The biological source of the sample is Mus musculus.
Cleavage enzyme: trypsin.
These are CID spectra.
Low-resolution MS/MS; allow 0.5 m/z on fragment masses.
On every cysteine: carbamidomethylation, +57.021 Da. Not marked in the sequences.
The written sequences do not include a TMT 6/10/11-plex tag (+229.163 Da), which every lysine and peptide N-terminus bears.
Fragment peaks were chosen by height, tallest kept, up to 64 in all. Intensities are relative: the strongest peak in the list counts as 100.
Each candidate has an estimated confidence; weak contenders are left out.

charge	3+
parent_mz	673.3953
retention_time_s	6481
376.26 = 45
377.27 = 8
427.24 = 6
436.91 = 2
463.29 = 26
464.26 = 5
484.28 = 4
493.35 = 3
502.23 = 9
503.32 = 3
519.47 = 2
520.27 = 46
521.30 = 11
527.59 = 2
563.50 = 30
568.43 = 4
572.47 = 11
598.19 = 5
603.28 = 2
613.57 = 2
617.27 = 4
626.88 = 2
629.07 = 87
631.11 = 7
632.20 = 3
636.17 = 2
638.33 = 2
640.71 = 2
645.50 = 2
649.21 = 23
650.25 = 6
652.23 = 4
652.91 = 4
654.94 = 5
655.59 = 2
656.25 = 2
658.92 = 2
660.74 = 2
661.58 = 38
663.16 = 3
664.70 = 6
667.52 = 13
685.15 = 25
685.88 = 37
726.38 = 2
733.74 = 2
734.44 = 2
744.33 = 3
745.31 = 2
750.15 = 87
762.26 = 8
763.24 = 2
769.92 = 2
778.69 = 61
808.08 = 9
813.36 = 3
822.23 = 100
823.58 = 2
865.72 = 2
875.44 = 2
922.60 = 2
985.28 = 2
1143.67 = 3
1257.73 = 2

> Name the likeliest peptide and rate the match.
ACALQVLSAILEGSK [98%]

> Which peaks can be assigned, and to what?
376.26 -> y1 | 463.29 -> y2 | 520.27 -> y3 | 649.21 -> y4 | 875.44 -> y6 | 493.35 -> b7 2+ | 1143.67 -> b9 | 572.47 -> b9 2+ | 629.07 -> b10 2+ | 685.88 -> b11 2+ | 750.15 -> b12 2+ | 778.69 -> b13 2+ | 822.23 -> b14 2+ | 502.23 -> y3-H2O | 484.28 -> b7-H2O 2+ | 563.50 -> b9-H2O 2+ | 617.27 -> a4 | 667.52 -> prec-H2O 3+ | 377.27 -> y1 iso1 | 464.26 -> y2 iso1 | 521.30 -> y3 iso1 | 650.25 -> y4 iso1

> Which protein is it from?
HEAT repeat-containing protein 6 (Heatr6, Q6P1G0), residues 478 to 492.

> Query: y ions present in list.
y1, y2, y3, y4 and y6.

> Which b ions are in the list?
b7, b9, b10, b11, b12, b13 and b14.